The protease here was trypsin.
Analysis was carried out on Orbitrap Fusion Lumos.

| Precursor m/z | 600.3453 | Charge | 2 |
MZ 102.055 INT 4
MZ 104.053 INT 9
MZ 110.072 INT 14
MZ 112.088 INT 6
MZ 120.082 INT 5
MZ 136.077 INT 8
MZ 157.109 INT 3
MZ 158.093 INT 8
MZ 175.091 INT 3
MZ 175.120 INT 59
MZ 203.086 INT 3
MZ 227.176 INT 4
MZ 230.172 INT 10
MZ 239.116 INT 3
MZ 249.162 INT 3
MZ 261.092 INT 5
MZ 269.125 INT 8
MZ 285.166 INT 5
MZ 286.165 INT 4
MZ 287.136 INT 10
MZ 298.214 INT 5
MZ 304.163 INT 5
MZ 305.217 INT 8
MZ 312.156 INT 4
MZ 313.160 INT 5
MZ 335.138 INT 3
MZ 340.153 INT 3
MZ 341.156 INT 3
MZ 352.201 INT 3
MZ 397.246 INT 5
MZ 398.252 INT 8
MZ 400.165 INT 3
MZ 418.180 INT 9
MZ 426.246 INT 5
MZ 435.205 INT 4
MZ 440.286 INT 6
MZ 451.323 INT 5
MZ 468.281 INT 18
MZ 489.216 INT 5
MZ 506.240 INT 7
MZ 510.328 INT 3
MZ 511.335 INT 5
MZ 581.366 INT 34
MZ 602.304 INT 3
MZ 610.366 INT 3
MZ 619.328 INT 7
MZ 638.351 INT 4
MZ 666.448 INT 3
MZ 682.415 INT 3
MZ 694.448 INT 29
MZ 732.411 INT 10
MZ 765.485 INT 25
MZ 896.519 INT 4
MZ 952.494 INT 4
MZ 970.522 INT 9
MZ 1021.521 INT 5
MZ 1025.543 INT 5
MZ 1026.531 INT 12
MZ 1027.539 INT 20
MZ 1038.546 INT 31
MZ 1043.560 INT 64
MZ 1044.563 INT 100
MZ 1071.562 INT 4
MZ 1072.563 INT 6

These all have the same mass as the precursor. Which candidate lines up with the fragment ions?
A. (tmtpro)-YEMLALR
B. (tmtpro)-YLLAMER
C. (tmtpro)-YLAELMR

B, i.e. (tmtpro)-YLLAMER.

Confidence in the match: 99%
Assignments: 175.120 y1, 304.163 y2, 435.205 y3, 506.240 y4, 619.328 y5, 732.411 y6, 468.281 b1, 581.366 b2, 694.448 b3, 765.485 b4, 896.519 b5, 157.109 y1-H2O, 158.093 y1-NH3, 287.136 y2-NH3, 418.180 y3-NH3, 489.216 y4-NH3, 602.304 y5-NH3, 440.286 a1, 666.448 a3, 298.214 LLA internal, 102.055 immonium E, 104.053 immonium M, 112.088 immonium R-NH3, 136.077 immonium Y, 305.217 tag ion